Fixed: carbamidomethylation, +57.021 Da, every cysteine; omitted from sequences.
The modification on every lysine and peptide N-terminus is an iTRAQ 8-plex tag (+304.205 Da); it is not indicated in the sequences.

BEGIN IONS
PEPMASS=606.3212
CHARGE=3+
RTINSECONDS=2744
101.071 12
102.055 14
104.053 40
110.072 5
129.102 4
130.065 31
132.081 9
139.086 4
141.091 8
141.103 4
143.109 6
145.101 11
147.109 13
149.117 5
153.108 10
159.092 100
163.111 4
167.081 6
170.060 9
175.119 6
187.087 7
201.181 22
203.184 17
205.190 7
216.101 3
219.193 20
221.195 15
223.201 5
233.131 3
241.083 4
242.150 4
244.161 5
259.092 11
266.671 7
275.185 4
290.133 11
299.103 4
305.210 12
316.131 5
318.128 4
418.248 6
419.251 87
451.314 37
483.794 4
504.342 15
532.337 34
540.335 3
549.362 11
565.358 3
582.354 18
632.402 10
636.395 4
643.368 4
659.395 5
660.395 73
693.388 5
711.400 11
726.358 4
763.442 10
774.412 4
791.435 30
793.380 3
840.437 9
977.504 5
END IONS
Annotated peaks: 101.071 (immonium Q), 102.055 (immonium E), 104.053 (immonium M), 159.092 (immonium W), 242.150 (internal LQ), 259.092 (internal EE), 305.210 (tag ion), 419.251 (b(1)), 451.314 (y(1)), 504.342 (a(2)), 532.337 (b(2)), 582.354 (y(2)), 632.402 (a(3)), 643.368 (b(3)-NH3), 660.395 (b(3)), 693.388 (y(3)-H2O), 711.400 (y(3)), 763.442 (a(4)), 774.412 (b(4)-NH3), 791.435 (b(4)), 840.437 (y(4)), 977.504 (b(5))
Best match: NLQMWEEMK, high
Mods: only the fixed ones | Formula: C66[13C]14H129N19[15N]2O22S2 | Theoretical neutral mass: 1815.9473 Da | Error: -3.0 ppm | Share of listed intensity explained: 63% | Bond coverage: 8 of 8 | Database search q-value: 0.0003 | Residues whose order the peaks leave open: none

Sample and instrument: The sample originates from Capra hircus. Conditions of this sample: strain: Anhui white goat; material: ovary; itraq mix: prepubertal and pubertal ovaries. Proteins were digested with trypsin. The instrument used was Q Exactive HF.